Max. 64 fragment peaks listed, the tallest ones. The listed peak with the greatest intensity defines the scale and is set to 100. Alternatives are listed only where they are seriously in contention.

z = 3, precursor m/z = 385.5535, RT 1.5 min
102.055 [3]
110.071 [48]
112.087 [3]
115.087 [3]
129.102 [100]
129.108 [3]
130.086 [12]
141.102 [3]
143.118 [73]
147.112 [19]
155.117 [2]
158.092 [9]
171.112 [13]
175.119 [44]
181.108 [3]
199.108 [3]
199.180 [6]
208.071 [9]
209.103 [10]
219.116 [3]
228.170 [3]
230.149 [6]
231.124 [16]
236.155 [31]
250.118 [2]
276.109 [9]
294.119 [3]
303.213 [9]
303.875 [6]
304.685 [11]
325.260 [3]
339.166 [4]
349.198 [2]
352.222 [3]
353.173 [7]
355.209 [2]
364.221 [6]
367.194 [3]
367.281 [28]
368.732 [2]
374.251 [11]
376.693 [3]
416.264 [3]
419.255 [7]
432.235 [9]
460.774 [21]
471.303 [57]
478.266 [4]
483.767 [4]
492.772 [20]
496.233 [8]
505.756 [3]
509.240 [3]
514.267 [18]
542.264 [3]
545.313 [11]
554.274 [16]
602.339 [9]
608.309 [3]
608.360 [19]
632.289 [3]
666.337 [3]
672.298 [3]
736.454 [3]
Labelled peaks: immonium H 110.071; immonium R-17 112.087; a2 143.118; y1-17 158.092; b2 171.112; y1 175.119; int(TK) 230.149; y4^2+ 236.155; y2 303.213; y5^2+ 304.685; p-64^3+ 364.221; y6^2+ 368.732; y3 374.251; y7^2+ 419.255; y8-64^2+ 460.774; y4 471.303; y8-18^2+ 483.767; y8^2+ 492.772; y5 608.360; b6-18 666.337; y6 736.454
Interpretation: GLM(ox)TKHPAKR 99%
PTMs: oxidation on M3
Formula: C49H87N17O13S
Precursor error: -0.3 ppm
Matched intensity: 52%
Backbone bonds with an ion: 8 of 9
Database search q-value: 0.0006
Source protein: Protein kinase C alpha type (PRKCA, P17252)
Location: 571-580
Protein's organism: Homo sapiens
Precursor neutral mass: 1153.639 Da
Residues the ladder does not order: G1-L2

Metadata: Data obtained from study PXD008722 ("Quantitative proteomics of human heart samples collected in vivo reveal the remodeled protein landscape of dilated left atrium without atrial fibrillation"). The biological material was derived from Homo sapiens. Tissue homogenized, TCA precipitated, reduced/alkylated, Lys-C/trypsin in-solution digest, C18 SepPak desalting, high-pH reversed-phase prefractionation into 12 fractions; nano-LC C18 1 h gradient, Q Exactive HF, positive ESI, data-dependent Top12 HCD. Conditions of this sample: material: right atrium biopsy; clinical group: mitral valve regurgitation; fraction: 11. The digesting enzyme was trypsin. Fragmented using HCD.